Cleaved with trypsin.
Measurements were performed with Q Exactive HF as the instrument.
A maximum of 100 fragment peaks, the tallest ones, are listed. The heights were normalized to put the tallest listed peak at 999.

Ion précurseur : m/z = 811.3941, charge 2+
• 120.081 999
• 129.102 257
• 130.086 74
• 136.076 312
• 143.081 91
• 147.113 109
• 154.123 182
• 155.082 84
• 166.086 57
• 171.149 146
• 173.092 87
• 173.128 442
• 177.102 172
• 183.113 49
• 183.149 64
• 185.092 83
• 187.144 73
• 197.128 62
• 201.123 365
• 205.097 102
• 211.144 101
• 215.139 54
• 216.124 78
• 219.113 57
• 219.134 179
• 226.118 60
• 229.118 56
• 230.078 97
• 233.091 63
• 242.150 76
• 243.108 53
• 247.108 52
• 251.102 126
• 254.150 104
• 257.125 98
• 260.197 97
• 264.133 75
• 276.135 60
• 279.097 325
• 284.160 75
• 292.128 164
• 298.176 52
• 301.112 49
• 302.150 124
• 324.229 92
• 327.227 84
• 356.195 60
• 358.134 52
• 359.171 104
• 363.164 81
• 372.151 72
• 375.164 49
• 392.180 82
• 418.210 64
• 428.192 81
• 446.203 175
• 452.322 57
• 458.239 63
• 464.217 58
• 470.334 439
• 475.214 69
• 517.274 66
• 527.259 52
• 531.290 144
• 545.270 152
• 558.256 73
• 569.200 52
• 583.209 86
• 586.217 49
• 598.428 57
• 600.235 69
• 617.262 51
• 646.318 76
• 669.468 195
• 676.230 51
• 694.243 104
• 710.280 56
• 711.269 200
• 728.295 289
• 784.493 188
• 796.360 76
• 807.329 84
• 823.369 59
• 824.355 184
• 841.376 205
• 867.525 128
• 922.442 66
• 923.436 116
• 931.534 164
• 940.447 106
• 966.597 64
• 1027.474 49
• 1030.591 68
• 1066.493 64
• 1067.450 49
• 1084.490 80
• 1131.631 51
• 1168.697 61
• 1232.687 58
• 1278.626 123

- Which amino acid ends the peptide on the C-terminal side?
  Threonine [T].

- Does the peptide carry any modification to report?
  Nope.

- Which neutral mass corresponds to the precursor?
  Using (m/z − 1.00728) × 2, the mass is 1620.774 Da.

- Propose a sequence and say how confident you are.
  AANDGGNQIVSGFATVT - secure

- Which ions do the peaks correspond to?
  120.08: imm. F
143.08: b2
201.12: y2-H2O
219.13: y2
230.08: internal-DGG
257.13: b3
276.14: internal-GFA
292.13: internal-SGF
301.11: internal-AND
356.20: internal-NQI
358.13: internal-ANDG
363.16: internal-SGFA
372.15: b4
583.21: b7-NH3
600.24: b7
710.28: b8-H2O
711.27: b8-NH3
728.30: b8
823.37: b9-H2O
824.36: b9-NH3
841.38: b9
922.44: b10-H2O
940.45: b10
1027.47: b11
1066.49: b12-H2O
1084.49: b12

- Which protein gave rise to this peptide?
  Laccase abr2 (abr2, E9RBR0, Aspergillus fumigatus), residues 346 to 362 (other genes whose proteins hold it: 3).

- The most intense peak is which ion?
  The peak at m/z 120.081 comes from imm. F, that is, the immonium ion of phenylalanine.

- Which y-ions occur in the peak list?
  y2.